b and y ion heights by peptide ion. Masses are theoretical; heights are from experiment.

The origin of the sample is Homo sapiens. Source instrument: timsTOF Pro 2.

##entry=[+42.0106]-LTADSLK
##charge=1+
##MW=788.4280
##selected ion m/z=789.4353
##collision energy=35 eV
m/z 257.150 (67) <b2>
m/z 260.197 (51) <y2>
m/z 328.187 (12) <b3>
m/z 347.229 (100) <y3>
m/z 443.214 (72) <b4>
m/z 462.256 (60) <y4>
m/z 530.246 (89) <b5>
m/z 533.293 (38) <y5>
m/z 643.330 (22) <b6>

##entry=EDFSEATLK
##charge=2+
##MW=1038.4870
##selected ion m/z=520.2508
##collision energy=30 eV
m/z 245.077 (52) <b2>
m/z 260.197 (88) <y2>
m/z 361.245 (40) <y3>
m/z 432.282 (51) <y4>
m/z 561.324 (100) <y5>
m/z 648.356 (49) <y6>
m/z 795.425 (31) <y7>
m/z 910.452 (11) <y8>

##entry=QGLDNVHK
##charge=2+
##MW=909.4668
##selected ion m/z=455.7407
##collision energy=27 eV
m/z 383.240 (45) <y3>
m/z 497.283 (50) <y4>
m/z 612.310 (59) <y5>
m/z 725.394 (91) <y6>
m/z 764.369 (50) <b7>
m/z 782.416 (100) <y7>

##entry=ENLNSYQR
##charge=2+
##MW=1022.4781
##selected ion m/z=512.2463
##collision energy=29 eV
m/z 244.093 (20) <b2>
m/z 303.178 (21) <y2>
m/z 466.241 (39) <y3>
m/z 553.273 (96) <y4>
m/z 667.316 (100) <y5>
m/z 721.315 (21) <b6>
m/z 780.400 (68) <y6>
m/z 894.443 (21) <y7>